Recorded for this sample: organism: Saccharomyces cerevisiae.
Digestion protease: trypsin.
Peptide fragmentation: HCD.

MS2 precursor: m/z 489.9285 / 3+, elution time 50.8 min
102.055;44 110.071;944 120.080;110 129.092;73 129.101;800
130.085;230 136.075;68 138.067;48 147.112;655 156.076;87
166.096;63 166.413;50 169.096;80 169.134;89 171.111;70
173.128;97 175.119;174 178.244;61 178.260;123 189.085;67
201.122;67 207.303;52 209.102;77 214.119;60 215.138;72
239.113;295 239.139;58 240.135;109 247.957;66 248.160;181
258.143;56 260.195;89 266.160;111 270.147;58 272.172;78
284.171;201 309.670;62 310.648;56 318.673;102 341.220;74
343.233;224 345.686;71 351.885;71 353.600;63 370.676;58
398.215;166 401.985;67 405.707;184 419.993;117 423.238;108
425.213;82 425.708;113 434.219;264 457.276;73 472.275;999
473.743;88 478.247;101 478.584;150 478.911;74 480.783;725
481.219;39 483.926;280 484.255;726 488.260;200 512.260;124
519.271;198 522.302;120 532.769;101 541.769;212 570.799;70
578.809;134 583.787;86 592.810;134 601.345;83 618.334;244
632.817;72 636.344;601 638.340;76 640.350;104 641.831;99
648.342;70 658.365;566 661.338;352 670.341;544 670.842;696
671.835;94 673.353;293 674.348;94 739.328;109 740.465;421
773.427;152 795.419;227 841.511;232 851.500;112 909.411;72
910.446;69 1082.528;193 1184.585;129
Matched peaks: y1 at 147.112; y2 at 284.171; y4 at 488.260; y5 at 601.345; y6 at 658.365; y7 at 795.419; y7^2 at 398.215; y10 at 1082.528; y10^2 at 541.769; y12^2 at 641.831; y13^2 at 670.341; b7 at 673.353; b8^2 at 405.707; b9^2 at 434.219; b11^2 at 519.271; b12 at 1184.585; b12^2 at 592.810; b13^2 at 661.338; y1-18 at 129.101; y1-17 at 130.085; y2-18 at 266.160; y10-18^2 at 532.769; y12-18^2 at 632.817; b2-17 at 169.096; b9-18^2 at 425.213; b9-17^2 at 425.708; prec-18^3 at 483.926; prec-17^3 at 484.255; int(GI) at 171.111; int(SI-28) at 173.128; int(SI) at 201.122; int(GSI-18) at 240.135; int(GSI) at 258.143; imm(E) at 102.055; imm(H) at 110.071; imm(F) at 120.080; y13^2+i at 670.842
Best candidate: KGSISAEHGIGFHK [99%]
Mods: none | Calculated mass: 1466.7630 Da | Mass error: +0.4 ppm | Explained intensity: 53% | Backbone bonds with an ion: 10 of 13 | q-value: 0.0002 | Observed mass: 1466.764 Da